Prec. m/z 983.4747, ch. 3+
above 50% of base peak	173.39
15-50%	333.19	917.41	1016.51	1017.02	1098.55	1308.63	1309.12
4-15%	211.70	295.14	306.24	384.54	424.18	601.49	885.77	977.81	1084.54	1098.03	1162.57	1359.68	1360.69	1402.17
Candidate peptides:
  FFESDKYPTIDFVSTAIRPNGDDWK, probability 90%
Chemical formula: C136H194N32O42 | Calculated monoisotopic mass: 2947.4028 Da | Precursor mass error: -0.2 ppm | Matched intensity: 53% | Backbone bonds with an ion: 6 of 24 | Source protein: Protein YceI (yceI, A0A0D8FS63) | Location: 84-108 | Protein's organism: Ferrimicrobium acidiphilum | Neutral mass: 2947.402 Da | Order taken from the database: S4-K6, P8-V13, S14-D23, W24-K25
Assigned peaks: {"b(2)": 295.14, "y(2)": 333.19, "b(3)": 424.18, "b(7)": 917.41, "parent-NH3^3": 977.81, "y(18)^2": 1016.51, "y(18)^2 iso1": 1017.02, "y(19)^2": 1098.03, "b(23)^2": 1308.63, "b(23)^2 iso1": 1309.12, "y(12)": 1359.68, "y(12) iso1": 1360.69}

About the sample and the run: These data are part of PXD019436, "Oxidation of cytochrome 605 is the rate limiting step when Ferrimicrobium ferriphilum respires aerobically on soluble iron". Source organism: Ferrimicrobium acidiphilum DSM 19497. The sample: run type: fraction series; strain: DSM 19497; material: cells; fraction: basic reverse phase fraction 03. Digestion was done with trypsin. Acquisition details: instrument Orbitrap Fusion, fragmentation HCD.